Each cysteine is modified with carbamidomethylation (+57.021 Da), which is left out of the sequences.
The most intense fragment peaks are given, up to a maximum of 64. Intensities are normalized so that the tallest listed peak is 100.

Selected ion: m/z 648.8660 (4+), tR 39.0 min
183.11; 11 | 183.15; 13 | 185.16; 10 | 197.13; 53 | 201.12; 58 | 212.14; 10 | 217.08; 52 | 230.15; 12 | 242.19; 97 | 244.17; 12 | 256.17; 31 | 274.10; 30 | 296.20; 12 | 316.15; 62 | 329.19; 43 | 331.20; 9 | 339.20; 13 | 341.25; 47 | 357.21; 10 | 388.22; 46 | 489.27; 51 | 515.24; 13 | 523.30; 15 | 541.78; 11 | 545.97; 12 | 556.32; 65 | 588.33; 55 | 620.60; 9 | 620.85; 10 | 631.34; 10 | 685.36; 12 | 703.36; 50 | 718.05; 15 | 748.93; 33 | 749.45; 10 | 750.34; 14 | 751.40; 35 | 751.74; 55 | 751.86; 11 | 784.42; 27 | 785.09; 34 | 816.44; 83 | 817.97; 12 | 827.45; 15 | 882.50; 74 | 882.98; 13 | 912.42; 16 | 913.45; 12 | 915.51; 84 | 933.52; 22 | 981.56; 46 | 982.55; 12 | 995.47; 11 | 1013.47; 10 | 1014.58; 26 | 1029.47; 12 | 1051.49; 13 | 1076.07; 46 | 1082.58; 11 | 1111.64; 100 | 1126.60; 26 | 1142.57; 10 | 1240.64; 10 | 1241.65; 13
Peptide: LKVTGDLTMHGVTKPVVLDVTGPSK, 0.99
Formula: C115H198N30O35S
Monoisotopic mass: 2591.4357 Da
Precursor error: -0.3 ppm
Matched intensity: 66%
Cleavages seen: 15 of 24
Source protein: YceI-like family protein (MXAN_5877, Q1D009)
Taxon: Myxococcus xanthus
Measured neutral mass: 2591.435 Da
Residues the ladder does not order: L1-K2, G5-L7, M9-H10, G11-K14, P23-K25
Ions assigned:
331.20  y3
388.22  y4
489.27  y5
588.33  y6
703.36  y7
816.44  y8
915.51  y9
1014.58  y10
1111.64  y11
556.32  y11^2+
748.93  y15^2+
882.98  y17^2+
933.52  y18^2+
1076.07  y21^2+
1126.60  y22^2+
751.40  y22^3+
784.42  y23^3+
242.19  b2
341.25  b3
183.11  internal VT-H2O
197.13  internal PV
201.12  internal VT
212.14  internal TK-H2O
230.15  internal TK
274.10  internal TGD
296.20  internal PVV
316.15  internal DVT
751.74  y22^3+ 13C

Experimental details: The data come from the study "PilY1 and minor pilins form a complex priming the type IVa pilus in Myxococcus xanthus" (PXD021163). This sample is of Myxococcus xanthus DK 1622 origin. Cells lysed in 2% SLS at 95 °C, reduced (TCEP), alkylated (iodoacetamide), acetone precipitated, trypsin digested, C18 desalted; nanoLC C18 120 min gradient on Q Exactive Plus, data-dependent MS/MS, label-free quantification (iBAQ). Experimental condition: strain: DK1622 derivative. Proteins were digested with trypsin.